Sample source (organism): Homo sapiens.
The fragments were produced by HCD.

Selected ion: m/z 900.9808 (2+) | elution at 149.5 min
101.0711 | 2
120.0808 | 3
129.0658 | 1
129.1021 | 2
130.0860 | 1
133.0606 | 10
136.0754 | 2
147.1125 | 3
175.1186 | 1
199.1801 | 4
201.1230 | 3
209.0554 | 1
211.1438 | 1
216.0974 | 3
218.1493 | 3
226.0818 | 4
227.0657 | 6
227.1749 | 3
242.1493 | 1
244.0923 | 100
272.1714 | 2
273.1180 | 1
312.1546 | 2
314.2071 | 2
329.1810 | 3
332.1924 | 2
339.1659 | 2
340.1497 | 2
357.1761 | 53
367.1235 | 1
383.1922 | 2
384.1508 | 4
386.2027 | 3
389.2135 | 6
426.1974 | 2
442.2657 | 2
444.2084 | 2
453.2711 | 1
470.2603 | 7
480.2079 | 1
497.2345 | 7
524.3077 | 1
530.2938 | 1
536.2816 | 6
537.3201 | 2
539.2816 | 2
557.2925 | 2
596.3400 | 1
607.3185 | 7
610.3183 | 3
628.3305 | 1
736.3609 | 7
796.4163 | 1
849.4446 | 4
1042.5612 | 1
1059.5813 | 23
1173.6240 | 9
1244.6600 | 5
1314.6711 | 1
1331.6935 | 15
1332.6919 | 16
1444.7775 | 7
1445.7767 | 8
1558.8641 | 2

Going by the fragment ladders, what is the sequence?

Given a precursor m/z of 900.9808 and a charge of 2+, the neutral mass equals 1799.947 Da.

y series (read from the C-terminus; start 19.018, water plus a proton):
y1 147.1125: +128.0947 = K
y2 218.1493: +71.0368 = A
y3 332.1924: +114.0431 = N
y4 389.2135: +57.0211 = G
y5 536.2816: +147.0681 = F
y6 607.3185: +71.0369 = A
y7 736.3609: +129.0424 = E
y8 849.4446: +113.0837 = L/I
y10 1059.5813: +210.1367 = possibly L/I + P
y11 1173.6240: +114.0427 = N
y12 1244.6600: +71.0360 = A
y13 1331.6935: +87.0335 = S
y14 1444.7775: +113.0840 = L/I
Taking the last y ion from MH+ leaves 356.18 = an unassigned stretch

For the b series, read from the N-terminus and start from a proton (1.007):
b2 244.0923: +243.0850 = possibly D + Q, or E + N, or G + W
b3 357.1761: +113.0838 = L/I
b4 470.2603: +113.0842 = L/I
b5 557.2925: +87.0322 = S
b6 628.3305: +71.0380 = A

Reading, N- to C-terminus: <243.0850>LLSAN<210.1367>LEAFGNAK (unresolved stretches are given as masses). Any L could be I.

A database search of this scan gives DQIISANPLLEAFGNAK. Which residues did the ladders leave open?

The gap of 243.0850 is DQ, calculated 243.086.
The gap of 210.1367 is PL, calculated 210.137.
The peptide's calculated mass is 1799.942 Da.

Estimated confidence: 0.99
Assigned peaks: b2+ at 244.0923; b3+ at 357.1761; y10+ at 1059.5813; y13+ M+1 at 1332.6919; y13+ at 1331.6935; y11+ at 1173.6240; y14+ M+1 at 1445.7767; y6+ at 607.3185; b4+ at 470.2603; y7+ at 736.3609; y14+ at 1444.7775; y5+ at 536.2816; y4+ at 389.2135; b2-NH3+ at 227.0657; y12+ at 1244.6600; b2-H2O+ at 226.0818; y8+ at 849.4446; II-CO internal at 199.1801; immonium F at 120.0808; a2+ at 216.0974; y2+ at 218.1493; y1+ at 147.1125; b6-H2O+ at 610.3183; II internal at 227.1749; a3+ at 329.1810; ISAN internal at 386.2027; y2-NH3+ at 201.1230; y1-H2O+ at 129.1021; b3-H2O+ at 339.1659; immonium Q at 101.0711; b5-H2O+ at 539.2816; b5+ at 557.2925; a4+ at 442.2657; IIS internal at 314.2071; b3-NH3+ at 340.1497; y3+ at 332.1924; QI internal at 242.1493; PLLEA internal at 524.3077; b6+ at 628.3305; PL internal at 211.1438; y10-NH3+ at 1042.5612; SAN internal at 273.1180; y10++ at 530.2938; y13-NH3+ at 1314.6711; PLLE internal at 453.2711; y1-NH3+ at 130.0860